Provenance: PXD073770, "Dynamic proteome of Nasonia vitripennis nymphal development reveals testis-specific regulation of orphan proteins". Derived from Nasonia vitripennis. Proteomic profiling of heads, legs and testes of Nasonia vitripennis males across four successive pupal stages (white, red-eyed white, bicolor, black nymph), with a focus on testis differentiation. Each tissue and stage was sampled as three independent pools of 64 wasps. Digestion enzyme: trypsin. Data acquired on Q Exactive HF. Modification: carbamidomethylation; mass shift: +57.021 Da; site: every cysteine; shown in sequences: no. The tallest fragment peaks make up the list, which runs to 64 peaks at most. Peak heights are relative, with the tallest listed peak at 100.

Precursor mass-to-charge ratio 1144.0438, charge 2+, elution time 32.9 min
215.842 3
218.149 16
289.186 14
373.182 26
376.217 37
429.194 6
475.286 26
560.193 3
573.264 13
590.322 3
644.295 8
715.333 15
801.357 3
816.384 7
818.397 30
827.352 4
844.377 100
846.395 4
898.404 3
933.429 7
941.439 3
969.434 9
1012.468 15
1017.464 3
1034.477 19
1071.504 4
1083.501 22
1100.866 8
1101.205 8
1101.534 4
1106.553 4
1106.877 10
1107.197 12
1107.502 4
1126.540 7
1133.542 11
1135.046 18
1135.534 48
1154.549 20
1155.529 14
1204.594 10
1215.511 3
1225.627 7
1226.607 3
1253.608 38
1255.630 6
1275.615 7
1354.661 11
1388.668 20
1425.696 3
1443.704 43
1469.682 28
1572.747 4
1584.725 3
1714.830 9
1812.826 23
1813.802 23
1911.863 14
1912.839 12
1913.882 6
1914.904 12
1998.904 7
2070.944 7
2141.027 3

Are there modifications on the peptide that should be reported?
None.

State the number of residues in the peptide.
23 residues long.

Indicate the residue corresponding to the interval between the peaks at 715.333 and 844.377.
The peaks are 129.044 apart, matching glutamate (E) with residue mass 129.043.

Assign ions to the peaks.
y2 +AK at 218.149; y3 +A at 289.186; y4 +S at 376.217; y5 +V at 475.286; y6 +D at 590.322; y8 +NN at 818.397; y9 +D at 933.429; y10 +T at 1034.477; y11 +V at 1133.542; y12 +A at 1204.594; y13 +A at 1275.615; y15 +PA at 1443.704; y16 +E at 1572.747; y18 +AA at 1714.830; y20 +AE at 1914.904; b3 +RTD at 373.182; b5 +AE at 573.264; b6 +A at 644.295; b7 +A at 715.333; b8 +E at 844.377; b9 +P at 941.439; b10 +A at 1012.468; b11 +A at 1083.501; b12 +A at 1154.549; b13 +V at 1253.608; b14 +T at 1354.661; b15 +D at 1469.682; b19 at 1911.863; b20 +S at 1998.904; y15-H2O at 1425.696; b8-NH3 at 827.352; a8 at 816.384; a12 at 1126.540; parent-H2O 2+ at 1135.046; parent-NH3 2+ at 1135.534

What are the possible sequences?
  RTDAEAAEPAAAVTDNNDVSAAK (99%)

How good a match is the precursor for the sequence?
Calculated m/z: 1144.0435; error: +0.3 ppm.

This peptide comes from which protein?
Uncharacterized protein (100117084, A0A7M7QRM4), residues 9 to 31.

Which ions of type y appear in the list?
y2, y3, y4, y5, y6, y8, y9, y10, y11, y12, y13, y15, y16, y18 and y20.